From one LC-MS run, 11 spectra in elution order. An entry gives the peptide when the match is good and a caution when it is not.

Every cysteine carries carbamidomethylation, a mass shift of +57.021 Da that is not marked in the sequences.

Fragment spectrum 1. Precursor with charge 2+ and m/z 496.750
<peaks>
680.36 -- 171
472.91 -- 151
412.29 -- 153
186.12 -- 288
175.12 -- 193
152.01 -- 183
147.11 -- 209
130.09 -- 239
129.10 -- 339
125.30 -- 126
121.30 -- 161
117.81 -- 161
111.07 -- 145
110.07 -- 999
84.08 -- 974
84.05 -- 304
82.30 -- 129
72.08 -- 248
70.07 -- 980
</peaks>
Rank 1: not identified

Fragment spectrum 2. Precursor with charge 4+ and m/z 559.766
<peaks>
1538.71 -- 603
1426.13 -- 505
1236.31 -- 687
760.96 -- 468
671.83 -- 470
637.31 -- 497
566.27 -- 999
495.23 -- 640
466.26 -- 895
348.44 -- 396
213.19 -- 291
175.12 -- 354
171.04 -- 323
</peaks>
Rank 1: AHSAGAAASGGGGPQAQAHGEPHGR [0.60]
Identified fragments: y1 (175.12); y4 (466.26); b6 (495.23); b7 (566.27); b8 (637.31)

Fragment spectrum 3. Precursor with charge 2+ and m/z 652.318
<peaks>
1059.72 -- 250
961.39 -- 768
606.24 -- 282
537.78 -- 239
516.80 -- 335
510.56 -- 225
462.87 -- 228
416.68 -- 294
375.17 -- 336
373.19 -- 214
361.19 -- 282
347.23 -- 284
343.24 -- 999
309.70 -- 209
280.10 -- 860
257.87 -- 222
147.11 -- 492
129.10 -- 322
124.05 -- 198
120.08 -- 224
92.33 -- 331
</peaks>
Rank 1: no reliable match

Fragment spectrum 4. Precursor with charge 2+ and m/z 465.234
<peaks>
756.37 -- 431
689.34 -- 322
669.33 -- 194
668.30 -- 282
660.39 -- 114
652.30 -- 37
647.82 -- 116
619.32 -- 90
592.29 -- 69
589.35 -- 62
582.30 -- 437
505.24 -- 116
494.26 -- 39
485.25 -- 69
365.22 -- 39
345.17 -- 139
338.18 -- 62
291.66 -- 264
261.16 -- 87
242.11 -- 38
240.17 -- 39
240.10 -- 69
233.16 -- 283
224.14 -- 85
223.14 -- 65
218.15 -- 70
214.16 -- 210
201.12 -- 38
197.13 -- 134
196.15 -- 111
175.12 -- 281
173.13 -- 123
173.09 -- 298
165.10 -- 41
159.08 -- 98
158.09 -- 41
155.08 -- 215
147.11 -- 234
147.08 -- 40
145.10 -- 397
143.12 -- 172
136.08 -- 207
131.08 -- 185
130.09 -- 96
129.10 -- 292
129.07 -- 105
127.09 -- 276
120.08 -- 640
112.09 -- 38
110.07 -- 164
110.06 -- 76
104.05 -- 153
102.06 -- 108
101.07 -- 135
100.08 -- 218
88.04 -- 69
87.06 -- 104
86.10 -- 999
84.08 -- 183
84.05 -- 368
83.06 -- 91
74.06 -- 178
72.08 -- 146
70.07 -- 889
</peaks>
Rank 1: no reliable match

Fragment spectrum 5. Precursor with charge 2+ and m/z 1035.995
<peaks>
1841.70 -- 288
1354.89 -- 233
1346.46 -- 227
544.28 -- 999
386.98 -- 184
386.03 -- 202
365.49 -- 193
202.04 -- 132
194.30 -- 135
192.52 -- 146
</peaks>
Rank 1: no confident match

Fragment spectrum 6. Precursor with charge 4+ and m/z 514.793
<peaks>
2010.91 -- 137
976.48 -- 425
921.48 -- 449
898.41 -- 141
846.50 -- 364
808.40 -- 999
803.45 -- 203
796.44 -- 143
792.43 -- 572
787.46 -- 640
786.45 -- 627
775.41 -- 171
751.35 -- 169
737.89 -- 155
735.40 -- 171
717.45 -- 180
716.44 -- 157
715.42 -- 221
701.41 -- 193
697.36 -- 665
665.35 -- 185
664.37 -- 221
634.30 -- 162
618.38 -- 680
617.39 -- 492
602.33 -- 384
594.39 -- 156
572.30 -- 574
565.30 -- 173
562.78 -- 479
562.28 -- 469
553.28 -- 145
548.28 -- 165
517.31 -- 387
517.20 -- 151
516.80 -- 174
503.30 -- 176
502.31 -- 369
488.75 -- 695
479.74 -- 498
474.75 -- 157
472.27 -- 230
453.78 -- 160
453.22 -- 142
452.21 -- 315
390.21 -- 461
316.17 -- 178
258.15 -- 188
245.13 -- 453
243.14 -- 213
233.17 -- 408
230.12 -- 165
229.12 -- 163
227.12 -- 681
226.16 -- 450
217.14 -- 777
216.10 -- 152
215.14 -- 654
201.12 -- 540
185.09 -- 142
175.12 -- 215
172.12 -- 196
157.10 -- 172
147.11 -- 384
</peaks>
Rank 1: unknown

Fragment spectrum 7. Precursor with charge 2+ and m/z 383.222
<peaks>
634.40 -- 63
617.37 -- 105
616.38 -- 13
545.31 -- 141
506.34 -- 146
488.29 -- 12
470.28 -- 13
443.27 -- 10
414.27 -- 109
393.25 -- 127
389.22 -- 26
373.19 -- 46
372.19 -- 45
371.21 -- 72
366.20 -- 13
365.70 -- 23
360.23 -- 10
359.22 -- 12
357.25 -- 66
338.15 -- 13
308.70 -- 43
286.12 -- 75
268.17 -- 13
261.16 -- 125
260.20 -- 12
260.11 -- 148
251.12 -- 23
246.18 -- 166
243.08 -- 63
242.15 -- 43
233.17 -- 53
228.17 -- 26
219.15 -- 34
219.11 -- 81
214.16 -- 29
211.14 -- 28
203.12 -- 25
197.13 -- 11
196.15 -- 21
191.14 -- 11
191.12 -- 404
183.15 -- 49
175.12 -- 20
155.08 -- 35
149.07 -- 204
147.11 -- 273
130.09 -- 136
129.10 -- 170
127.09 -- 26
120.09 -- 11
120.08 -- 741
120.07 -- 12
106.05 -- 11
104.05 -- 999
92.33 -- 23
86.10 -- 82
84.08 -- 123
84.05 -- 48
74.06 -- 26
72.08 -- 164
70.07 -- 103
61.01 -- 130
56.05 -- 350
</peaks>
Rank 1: no confident match

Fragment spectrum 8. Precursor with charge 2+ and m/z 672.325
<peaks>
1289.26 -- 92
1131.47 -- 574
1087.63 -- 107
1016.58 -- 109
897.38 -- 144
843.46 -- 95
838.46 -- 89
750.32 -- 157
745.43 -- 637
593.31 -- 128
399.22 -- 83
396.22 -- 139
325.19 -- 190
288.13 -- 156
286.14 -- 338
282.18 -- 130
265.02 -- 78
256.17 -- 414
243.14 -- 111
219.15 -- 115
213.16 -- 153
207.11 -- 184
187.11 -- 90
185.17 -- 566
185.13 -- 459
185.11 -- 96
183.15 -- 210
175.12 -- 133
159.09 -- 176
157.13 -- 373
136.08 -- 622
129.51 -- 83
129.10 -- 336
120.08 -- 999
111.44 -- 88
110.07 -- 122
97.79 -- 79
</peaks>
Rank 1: VLSFFEADMER [0.65]
Identified fragments: y1 (175.12); y6 (750.32); y7 (897.38); y9 (1131.47); b2 (213.16); b3-H2O (282.18); a2 (185.17); imm F (120.08)

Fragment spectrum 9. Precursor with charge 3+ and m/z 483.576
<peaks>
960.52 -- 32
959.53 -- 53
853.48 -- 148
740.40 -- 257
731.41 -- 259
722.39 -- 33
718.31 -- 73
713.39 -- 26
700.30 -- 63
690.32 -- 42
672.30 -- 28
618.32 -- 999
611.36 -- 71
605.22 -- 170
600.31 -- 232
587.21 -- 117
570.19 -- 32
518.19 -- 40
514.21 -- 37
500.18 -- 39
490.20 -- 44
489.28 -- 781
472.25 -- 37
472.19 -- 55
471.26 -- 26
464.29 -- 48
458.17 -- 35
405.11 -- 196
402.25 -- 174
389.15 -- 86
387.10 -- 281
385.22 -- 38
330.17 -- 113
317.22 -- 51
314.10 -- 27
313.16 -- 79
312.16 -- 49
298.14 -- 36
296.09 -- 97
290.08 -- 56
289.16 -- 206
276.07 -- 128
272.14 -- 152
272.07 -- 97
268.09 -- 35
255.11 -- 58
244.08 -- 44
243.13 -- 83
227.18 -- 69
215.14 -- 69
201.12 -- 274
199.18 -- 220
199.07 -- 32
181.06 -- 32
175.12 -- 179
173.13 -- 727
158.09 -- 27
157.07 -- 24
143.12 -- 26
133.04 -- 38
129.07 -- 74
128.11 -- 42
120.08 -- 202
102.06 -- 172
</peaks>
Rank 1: SIECDLLESLNR [0.99]
Modified residues: only the fixed ones; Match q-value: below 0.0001
Identified fragments: y1 (175.12); y2 (289.16); y3 (402.25); y4 (489.28); y5 (618.32); y6 (731.41); b2 (201.12); b3 (330.17); b4 (490.20); b5 (605.22); b6 (718.31); y1-NH3 (158.09); y2-NH3 (272.14); y3-NH3 (385.22); y4-H2O (471.26); y4-NH3 (472.25); y5-H2O (600.31); y6-H2O (713.39); b3-H2O (312.16); b4-H2O (472.19); b5-H2O (587.21); b6-H2O (700.30); a2 (173.13); a6 (690.32); IE-CO internal (215.14); IE internal (243.13); EC-H2O internal (272.07); CD internal (276.07); EC internal (290.08); ECD-H2O internal (387.10); CDL internal (389.15); ECD internal (405.11); IECD internal (518.19); imm E (102.06); imm C(cam) (133.04)
Probably mixed in: ILEFFGLK, charge 2, m/z 483.79; its peaks: b2 (227.18); y3 (317.22); y4 (464.29); y5 (611.36); y6 (740.40); y7 (853.48)

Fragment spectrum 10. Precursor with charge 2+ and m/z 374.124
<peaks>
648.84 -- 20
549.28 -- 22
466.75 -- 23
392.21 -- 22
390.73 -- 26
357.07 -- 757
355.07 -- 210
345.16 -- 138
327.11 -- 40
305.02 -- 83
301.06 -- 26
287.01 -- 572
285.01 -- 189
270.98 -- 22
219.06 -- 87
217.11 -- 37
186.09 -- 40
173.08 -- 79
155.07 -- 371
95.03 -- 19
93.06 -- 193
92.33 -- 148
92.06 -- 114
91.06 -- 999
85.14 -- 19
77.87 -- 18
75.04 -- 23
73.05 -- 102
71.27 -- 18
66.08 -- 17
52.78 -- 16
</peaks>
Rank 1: unidentified

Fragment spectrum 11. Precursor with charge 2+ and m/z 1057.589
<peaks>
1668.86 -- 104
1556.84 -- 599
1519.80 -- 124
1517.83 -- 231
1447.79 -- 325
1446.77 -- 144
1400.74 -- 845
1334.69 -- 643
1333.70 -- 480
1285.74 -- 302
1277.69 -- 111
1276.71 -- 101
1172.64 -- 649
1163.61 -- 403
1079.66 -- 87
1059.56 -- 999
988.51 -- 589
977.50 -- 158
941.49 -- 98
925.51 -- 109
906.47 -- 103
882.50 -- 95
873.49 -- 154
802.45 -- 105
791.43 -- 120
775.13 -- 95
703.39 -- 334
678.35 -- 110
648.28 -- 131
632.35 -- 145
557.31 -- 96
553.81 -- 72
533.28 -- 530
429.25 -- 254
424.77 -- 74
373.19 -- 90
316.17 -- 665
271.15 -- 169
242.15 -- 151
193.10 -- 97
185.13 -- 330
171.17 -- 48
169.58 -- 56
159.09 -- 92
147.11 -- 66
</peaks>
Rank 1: unidentified

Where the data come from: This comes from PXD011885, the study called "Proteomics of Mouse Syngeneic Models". This sample is of Mus musculus origin. Experimental condition: strain: EL4; tumor type: T cell lymphoma; extract: membrane-enriched fraction. Protein cleavage by trypsin. Which instrument and fragmentation? Q Exactive and HCD.